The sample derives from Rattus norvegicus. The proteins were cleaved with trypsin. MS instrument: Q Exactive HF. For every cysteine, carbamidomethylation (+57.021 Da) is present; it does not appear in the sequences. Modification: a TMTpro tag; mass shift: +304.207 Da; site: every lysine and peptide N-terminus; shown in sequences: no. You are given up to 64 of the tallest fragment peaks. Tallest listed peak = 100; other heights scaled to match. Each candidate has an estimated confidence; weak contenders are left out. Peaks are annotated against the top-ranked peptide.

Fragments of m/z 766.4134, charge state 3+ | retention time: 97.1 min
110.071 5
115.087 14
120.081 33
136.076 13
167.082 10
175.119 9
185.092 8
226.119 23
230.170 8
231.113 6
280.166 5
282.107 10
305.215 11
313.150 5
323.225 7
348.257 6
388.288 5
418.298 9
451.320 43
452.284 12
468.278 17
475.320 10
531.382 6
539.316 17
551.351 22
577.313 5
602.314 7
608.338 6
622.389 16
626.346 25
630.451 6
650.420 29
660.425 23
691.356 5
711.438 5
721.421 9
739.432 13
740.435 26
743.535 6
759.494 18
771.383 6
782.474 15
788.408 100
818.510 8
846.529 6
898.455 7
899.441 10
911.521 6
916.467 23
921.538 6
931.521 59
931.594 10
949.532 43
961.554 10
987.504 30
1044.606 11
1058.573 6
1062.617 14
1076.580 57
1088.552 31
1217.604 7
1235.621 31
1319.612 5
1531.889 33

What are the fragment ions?
y(1) 175.119, y(5) 577.313, y(6) 691.356, y(7) 788.408, y(8) 916.467, y(9) 987.504, y(10) 1088.552, y(11) 1235.621, b(1) 452.284, b(2) 551.351, b(3) 650.420, b(6) 949.532, b(7) 1062.617, y(7)-NH3 771.383, y(8)-H2O 898.455, y(8)-NH3 899.441, y(11)-H2O 1217.604, b(6)-H2O 931.521, b(7)-H2O 1044.606, a(6) 921.538, int PS-H2O 167.082, int PS 185.092, int QP 226.119, int PNT 313.150, imm F 120.081, whole tag 305.215

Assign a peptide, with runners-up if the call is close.
FVVDPSIFTAQPNTMLGR (prob. 99%)

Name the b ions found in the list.
b1, b2, b3, b6 and b7.

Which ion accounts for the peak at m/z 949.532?
You are looking at b(6) at m/z 949.532, which corresponds to the first 6 residues (FVVDPS), charge 1+.